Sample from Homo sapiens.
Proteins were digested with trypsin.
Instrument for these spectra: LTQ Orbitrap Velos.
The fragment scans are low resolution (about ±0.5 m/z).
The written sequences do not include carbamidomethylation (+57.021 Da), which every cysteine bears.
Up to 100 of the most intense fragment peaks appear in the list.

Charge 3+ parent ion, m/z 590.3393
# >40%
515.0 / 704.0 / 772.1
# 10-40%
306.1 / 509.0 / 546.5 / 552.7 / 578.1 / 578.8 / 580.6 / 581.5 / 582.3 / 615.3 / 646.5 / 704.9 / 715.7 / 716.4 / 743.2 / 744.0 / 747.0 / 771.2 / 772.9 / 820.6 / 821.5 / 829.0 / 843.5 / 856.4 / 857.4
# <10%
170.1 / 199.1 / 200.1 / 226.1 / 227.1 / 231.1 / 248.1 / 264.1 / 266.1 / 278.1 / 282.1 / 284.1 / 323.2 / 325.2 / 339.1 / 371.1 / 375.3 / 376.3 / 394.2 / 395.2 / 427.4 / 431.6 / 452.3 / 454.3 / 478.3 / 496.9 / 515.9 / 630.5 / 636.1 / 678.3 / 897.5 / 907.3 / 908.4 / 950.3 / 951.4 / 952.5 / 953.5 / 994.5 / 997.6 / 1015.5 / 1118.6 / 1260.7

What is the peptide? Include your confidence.
LLK(+8)DAEALSQR(+10)LEEK(+8)
Confidence: 99%
Other possibilities: none close

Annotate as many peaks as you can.
199.1,a(2)
227.1,b(2)
266.1,y(2)-H2O
284.1,y(2)
454.3,y(7)^2+
478.3,b(4)
515.0,y(13)^3+
546.5,y(9)^2+
552.7,y(14)^3+
646.5,y(11)^2+
678.3,b(6)
704.0,y(12)^2+
743.2,b(13)^2+
772.1,y(13)^2+
820.6,y(6)
821.5,y(6) 13C

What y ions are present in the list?
y2, y6, y7, y9, y11, y12, y13 and y14.

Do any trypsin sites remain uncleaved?
Zero missed sites.

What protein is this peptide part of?
Myosin-10 (MYH10, P35580), residues 1397 to 1411.